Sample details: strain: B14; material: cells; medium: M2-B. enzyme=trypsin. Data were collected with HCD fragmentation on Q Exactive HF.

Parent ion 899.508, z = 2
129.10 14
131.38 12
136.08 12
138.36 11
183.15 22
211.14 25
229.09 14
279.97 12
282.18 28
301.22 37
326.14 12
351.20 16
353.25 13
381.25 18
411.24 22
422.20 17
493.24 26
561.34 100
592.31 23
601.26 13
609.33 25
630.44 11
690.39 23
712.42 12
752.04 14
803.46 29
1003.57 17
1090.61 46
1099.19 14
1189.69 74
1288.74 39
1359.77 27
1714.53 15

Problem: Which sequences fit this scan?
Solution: NNPLAVVSSLIEPLFGK (0.99)

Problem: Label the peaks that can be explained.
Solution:
ion	m/z
y_1-H2O	129.10
internal-PL-CO	183.15
internal-PL	211.14
b_2	229.09
internal-PLA	282.18
b_3	326.14
y_3	351.20
internal-PLAV	381.25
b_4-NH3	422.20
b_5-NH3	493.24
y_5	561.34
b_6-NH3	592.31
b_6	609.33
y_6	690.39
y_7	803.46
y_9	1003.57
y_10	1090.61
y_11	1189.69
y_12	1288.74
y_13	1359.77

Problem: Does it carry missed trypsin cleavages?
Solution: It has none.